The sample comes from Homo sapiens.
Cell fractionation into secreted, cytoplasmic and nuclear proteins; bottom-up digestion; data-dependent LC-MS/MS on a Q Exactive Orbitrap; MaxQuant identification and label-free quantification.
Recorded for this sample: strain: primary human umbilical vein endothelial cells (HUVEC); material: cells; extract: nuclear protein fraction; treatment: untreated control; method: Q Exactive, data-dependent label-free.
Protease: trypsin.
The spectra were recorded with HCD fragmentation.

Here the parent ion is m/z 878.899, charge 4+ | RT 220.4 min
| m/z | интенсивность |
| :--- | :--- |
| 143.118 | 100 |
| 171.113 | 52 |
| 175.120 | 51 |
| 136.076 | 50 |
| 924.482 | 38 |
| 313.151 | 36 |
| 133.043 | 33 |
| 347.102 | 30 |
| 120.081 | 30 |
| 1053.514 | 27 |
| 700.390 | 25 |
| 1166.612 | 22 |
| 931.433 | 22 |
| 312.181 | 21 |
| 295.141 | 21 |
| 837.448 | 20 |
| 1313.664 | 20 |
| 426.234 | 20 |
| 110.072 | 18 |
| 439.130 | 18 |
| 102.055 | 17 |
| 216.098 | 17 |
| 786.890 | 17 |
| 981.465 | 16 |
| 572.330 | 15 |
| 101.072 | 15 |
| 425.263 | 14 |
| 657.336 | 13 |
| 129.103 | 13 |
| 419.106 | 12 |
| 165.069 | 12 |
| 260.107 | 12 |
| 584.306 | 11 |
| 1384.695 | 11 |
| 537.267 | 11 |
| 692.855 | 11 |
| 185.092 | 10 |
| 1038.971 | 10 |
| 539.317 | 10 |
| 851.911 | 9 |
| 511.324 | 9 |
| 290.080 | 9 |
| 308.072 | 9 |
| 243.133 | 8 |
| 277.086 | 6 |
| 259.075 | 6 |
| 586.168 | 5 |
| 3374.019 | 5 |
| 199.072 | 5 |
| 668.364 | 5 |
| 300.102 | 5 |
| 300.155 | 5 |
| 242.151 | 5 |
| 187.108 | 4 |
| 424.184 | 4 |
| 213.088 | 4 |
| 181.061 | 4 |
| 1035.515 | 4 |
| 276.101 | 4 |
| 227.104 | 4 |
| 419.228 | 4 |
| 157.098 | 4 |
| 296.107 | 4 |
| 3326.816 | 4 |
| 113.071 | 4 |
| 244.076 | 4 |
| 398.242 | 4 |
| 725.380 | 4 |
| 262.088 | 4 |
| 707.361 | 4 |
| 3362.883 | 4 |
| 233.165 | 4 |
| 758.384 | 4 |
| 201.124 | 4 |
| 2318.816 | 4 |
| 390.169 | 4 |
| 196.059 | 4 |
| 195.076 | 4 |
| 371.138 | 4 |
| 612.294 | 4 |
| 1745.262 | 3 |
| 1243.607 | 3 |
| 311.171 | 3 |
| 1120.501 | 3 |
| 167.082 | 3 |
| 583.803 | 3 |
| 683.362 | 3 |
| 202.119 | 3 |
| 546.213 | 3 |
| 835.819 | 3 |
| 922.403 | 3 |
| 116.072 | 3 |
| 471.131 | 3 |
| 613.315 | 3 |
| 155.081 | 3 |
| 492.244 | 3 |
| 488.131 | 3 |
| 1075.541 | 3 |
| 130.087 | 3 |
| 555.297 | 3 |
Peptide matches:
#1 GLEPSQLLEM[Oxidation]C[Carbamidomethyl]YDVC[Carbamidomethyl]EGMAFLESHQFIHR (99%)
Mods: oxidation on M10, carbamidomethylation on C11 and carbamidomethylation on C15 | Formula: C152H230N40O48S4 | Theoretical neutral mass: 3511.5669 Da | Bond coverage: 18 of 28 | Observed mass: 3511.567 Da
Labelled peaks:
143.118,a2
171.113,b2
175.120,y1
136.076,immonium Y
924.482,y7
313.151,internal PSQ
133.043,immonium C(cam)
347.102,internal C[Carbamidomethyl]EG
120.081,immonium F
1053.514,y8
700.390,y5
1166.612,y9
931.433,y15 2+
312.181,y2
295.141,internal PSQ-H2O
837.448,y6
1313.664,y10
426.234,internal PSQL
110.072,immonium H
439.130,internal C[Carbamidomethyl]YD
102.055,immonium E
216.098,internal SQ
786.890,y13 2+
572.330,y4
101.072,immonium Q
425.263,y3
657.336,y10 2+
260.107,internal VC[Carbamidomethyl]
584.306,a6
1384.695,y11
692.855,y11 2+
185.092,internal PS
539.317,internal PSQLL
290.080,internal C[Carbamidomethyl]E
308.072,internal M[Oxidation]C[Carbamidomethyl]
243.133,internal LE
277.086,internal EM[Oxidation]
259.075,internal EM[Oxidation]-H2O
586.168,internal M[Oxidation]C[Carbamidomethyl]YD
668.364,internal PSQLLE
300.155,b3
242.151,internal QL
1035.515,y8-H2O
227.104,internal EP
419.228,y6 2+
157.098,internal PS-CO
725.380,b7
262.088,internal C[Carbamidomethyl]E-CO
707.361,b7-H2O
758.384,y12 2+
390.169,internal LEM[Oxidation]
612.294,b6
167.082,internal PS-H2O
583.803,y9 2+
683.362,y5-NH3
555.297,y4-NH3